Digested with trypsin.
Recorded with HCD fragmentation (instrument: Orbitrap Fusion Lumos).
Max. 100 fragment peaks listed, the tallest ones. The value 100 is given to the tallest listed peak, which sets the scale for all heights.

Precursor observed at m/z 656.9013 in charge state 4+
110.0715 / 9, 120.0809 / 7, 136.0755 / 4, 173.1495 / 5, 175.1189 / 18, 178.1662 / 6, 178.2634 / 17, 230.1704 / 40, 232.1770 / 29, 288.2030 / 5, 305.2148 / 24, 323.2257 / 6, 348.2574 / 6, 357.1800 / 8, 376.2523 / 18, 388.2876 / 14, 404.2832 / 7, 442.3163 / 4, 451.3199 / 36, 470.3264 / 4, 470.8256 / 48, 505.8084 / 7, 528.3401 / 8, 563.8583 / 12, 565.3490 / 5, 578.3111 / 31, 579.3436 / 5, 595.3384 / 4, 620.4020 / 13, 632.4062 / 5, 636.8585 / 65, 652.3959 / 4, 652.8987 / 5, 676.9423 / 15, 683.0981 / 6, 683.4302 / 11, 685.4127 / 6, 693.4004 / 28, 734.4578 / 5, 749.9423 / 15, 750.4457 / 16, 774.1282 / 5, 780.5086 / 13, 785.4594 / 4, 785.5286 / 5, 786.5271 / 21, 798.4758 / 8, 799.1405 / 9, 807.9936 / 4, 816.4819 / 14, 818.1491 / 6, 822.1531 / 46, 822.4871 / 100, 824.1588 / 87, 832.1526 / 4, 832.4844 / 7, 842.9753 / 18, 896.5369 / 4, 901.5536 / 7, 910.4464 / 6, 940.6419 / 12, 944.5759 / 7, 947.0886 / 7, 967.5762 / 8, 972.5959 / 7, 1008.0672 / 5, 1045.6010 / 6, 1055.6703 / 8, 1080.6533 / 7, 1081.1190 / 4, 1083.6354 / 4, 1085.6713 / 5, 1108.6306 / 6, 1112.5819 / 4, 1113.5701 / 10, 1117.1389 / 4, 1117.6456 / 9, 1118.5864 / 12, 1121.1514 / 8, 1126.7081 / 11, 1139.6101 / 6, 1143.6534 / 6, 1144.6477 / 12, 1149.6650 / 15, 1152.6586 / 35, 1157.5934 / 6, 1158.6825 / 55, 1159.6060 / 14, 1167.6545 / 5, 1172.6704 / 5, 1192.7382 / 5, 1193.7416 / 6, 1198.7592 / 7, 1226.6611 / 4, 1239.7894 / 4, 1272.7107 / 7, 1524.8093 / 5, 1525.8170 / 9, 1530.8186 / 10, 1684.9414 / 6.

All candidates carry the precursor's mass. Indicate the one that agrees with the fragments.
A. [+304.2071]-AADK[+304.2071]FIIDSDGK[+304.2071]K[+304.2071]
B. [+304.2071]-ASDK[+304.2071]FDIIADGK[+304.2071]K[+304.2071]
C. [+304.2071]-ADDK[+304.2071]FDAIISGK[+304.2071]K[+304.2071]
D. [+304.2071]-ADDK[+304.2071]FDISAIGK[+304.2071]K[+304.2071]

Answer: B
For the b and y ions, the match counts are 11 for A, 26 for B, 8 for C and 8 for D.

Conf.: firm
Marked peaks: 120.0809 (immonium F); 305.2148 (whole tag); 348.2574 (a(1)+); 357.1800 (internal IADG); 376.2523 (b(1)+); 442.3163 (y(2)++); 451.3199 (y(1)+); 470.8256 (y(3)++); 505.8084 (b(4)++); 528.3401 (y(4)++); 563.8583 (y(5)++); 578.3111 (b(3)+); 579.3436 (b(5)++); 620.4020 (y(6)++); 636.8585 (b(6)++); 652.3959 (parent-H2O++++); 676.9423 (y(7)++); 683.0981 (y(10)+++); 683.4302 (y(10)+++ isotope); 693.4004 (b(7)++); 734.4578 (y(8)++); 749.9423 (b(8)++); 750.4457 (y(12)+++); 785.4594 (b(9)++); 807.9936 (y(9)++); 842.9753 (b(10)++); 940.6419 (y(3)+); 1055.6703 (y(4)+); 1126.7081 (y(5)+); 1239.7894 (y(6)+); 1272.7107 (b(6)+); 1684.9414 (b(10)+)